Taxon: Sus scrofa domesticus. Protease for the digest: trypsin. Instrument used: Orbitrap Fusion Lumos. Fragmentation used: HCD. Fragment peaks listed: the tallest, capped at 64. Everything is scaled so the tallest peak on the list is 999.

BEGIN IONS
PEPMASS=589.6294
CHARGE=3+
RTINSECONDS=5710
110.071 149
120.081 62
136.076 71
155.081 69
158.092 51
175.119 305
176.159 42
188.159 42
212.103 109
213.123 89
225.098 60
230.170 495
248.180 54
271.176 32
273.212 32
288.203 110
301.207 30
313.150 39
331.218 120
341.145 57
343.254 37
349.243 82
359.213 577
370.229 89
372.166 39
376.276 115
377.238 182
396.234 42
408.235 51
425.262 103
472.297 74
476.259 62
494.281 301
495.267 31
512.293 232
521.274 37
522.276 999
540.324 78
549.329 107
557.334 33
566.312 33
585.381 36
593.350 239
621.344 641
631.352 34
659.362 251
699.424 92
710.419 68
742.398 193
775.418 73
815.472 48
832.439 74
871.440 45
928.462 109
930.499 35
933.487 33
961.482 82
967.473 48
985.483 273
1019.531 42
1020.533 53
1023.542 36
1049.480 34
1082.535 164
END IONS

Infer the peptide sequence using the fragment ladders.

The precursor, m/z 589.6294 with charge state 3+, has neutral mass 1765.866 Da.

y ladder (C-terminus first), start = water + proton (19.018):
y1 175.119: +156.101 = R
y2 288.203: +113.084 = L/I
y3 425.262: +137.059 = H
y4 512.293: +87.031 = S
y5 659.362: +147.069 = F
y 1049.480: +390.118 = a stretch that the mass alone does not identify
From: last y ion; to: whole peptide (MH+); difference: 717.39 = a stretch that the mass alone does not identify

b series read N-terminus first; origin at a proton (1.007):
b1 359.213: +358.206 = E with the terminal +229.16
b2 522.276: +163.063 = Y
b3 621.344: +99.068 = V
b5 775.418: +154.074 = a gap, perhaps G + P
b6 832.439: +57.021 = G
b7 961.482: +129.043 = E

Across the two ladders, b 621.344 to the complement of y 1049.480: 97.06 = P
Across the two ladders, b 775.418 to the complement of y 1049.480: 57.02 = G
Across the two ladders, b 961.482 to the complement of y 659.362: 147.04 = M(+15.99)

For the matched peptide, [+229.1629]-EYVPGGEM[+15.9949]FSHLR, the calculated mass is 1765.866 Da. The mass differences alone cannot distinguish L from I.

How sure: 0.99
Explained peaks:
* 175.119 = y1
* 288.203 = y2
* 425.262 = y3
* 512.293 = y4
* 659.362 = y5
* 1049.480 = y9
* 359.213 = b1
* 522.276 = b2
* 621.344 = b3
* 775.418 = b5
* 832.439 = b6
* 961.482 = b7
* 158.092 = y1-NH3
* 271.176 = y2-NH3
* 408.235 = y3-NH3
* 495.267 = y4-NH3
* 742.398 = y6-CH4SO
* 871.440 = y7-CH4SO
* 928.462 = y8-CH4SO
* 985.483 = y9-CH4SO
* 1082.535 = y10-CH4SO
* 331.218 = a1
* 494.281 = a2
* 593.350 = a3
* 933.487 = a7
* 155.081 = PG internal
* 212.103 = PGG internal
* 225.098 = SH internal
* 341.145 = PGGE internal
* 372.166 = FSH internal
* 110.071 = Imm-H
* 120.081 = Imm-F
* 136.076 = Imm-Y
* 230.170 = whole tag